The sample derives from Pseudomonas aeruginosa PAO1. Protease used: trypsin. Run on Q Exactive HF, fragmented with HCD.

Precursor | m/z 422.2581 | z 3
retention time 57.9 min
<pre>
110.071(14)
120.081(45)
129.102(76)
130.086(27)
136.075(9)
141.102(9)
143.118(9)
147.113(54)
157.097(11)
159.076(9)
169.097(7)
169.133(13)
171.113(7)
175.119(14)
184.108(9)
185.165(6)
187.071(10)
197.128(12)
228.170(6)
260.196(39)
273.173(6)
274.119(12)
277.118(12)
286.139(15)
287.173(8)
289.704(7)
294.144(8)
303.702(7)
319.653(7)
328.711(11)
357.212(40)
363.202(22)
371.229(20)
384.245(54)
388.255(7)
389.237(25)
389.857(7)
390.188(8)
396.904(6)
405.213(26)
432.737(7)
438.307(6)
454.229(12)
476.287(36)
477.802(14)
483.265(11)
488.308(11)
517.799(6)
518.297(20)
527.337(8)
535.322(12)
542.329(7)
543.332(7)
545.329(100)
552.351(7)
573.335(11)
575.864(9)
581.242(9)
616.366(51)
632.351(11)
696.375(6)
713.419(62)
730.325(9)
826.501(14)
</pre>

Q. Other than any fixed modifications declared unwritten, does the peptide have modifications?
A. None.

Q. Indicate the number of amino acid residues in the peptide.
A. 12 amino acid residues.

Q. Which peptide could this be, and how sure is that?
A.
1) NPVKLPAGVEIK [very high, 99%]

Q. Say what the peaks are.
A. 147.113 = y1 +K, 260.196 = y2 +I, 389.237 = y3 +E, 488.308 = y4 +V, 545.329 = y5 +G, 616.366 = y6 +A, 713.419 = y7 +P, 357.212 = y7(2+), 826.501 = y8 +L, 477.802 = y9(2+) +K, 527.337 = y10(2+) +V, 575.864 = y11(2+) +P, 384.245 = y11(3+), 552.351 = b5, 129.102 = y1-H2O, 130.086 = y1-NH3, 371.229 = y3-H2O, 294.144 = b3-NH3, 535.322 = b5-NH3, 184.108 = a2, 141.102 = int. PA-CO, 157.097 = int. GV, 169.097 = int. PA, 169.133 = int. PV-CO, 197.128 = int. PV, 228.170 = int. VK, 286.139 = int. GVE, 438.307 = int. PVKL, 454.229 = int. PAGVE